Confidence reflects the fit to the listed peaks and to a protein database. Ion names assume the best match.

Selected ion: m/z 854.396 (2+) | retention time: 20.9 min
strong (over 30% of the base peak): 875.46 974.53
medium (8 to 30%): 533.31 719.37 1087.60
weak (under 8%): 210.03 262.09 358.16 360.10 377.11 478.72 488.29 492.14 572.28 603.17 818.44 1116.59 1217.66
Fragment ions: 533.31 -> y5; 719.37 -> y7 +AD; 818.44 -> y8 +V; 875.46 -> y9 +G; 974.53 -> y10 +V; 1087.60 -> y11 +L; 262.09 -> b2 +TC(+57.02); 377.11 -> b3 +D; 492.14 -> b4 +D; 603.17 -> b5-H2O; 358.16 -> int. DEL; 360.10 -> int. DDE
Candidate: TC(+57.02)DDELVGVADSLASR, 0.99
PTMs: carbamidomethylation on C2
Elemental formula: C68H114N20O29S
Organism: Toxoplasma gondii
Observed mass: 1706.777 Da
Stretches of unproven order: T1-C2, A10-D11, S12-R16

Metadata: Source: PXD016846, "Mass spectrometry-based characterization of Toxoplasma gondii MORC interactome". The study's record names Toxoplasma gondii RH and Toxoplasma gondii PRU. Conditions of this sample: genotype: HA-Flag-tagged MORC, ku80 knockout; material: parasite cell extract, affinity purified eluate gel band; treatment: anti-FLAG pull-down of MORC. Proteins were digested with trypsin.